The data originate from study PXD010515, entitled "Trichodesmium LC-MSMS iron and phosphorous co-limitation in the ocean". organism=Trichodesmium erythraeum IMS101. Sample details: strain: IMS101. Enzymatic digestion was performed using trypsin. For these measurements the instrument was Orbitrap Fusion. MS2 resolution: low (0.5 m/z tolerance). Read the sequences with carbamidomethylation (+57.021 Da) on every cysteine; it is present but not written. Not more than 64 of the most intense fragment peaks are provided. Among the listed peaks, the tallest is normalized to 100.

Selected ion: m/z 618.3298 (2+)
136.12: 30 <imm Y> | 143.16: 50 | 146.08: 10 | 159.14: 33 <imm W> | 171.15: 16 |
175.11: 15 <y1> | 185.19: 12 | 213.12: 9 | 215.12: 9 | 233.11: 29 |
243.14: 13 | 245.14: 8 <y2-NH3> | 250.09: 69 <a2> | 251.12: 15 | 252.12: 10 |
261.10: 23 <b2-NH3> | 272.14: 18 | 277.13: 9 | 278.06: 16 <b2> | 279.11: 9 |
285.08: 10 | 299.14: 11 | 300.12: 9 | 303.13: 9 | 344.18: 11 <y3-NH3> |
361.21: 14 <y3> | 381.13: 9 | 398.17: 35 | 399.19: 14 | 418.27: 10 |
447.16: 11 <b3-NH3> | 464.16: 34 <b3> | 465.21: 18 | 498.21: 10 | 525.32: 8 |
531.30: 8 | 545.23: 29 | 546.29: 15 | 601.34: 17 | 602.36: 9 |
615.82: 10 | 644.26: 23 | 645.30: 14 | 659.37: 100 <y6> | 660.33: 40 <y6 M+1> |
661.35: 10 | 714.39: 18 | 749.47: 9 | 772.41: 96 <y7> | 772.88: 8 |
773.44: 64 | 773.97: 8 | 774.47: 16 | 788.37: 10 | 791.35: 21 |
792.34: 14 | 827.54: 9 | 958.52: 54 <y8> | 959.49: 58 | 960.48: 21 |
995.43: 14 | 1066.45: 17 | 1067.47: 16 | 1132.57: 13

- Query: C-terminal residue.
  Residue: arginine (R).

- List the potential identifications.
  * NYWIGQLVSR (99%)

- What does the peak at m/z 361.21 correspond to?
  mz=361.21; ion=y3; description=the last 3 residues (VSR), charge 1+

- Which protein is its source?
  Ribosome maturation factor RimP (rimP, Q10XM0), residues 114 to 123.

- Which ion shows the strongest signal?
  The ion y6 accounts for m/z 659.37: the last 6 residues (GQLVSR), charge 1+.

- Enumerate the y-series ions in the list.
  y1, y3, y6, y7 and y8.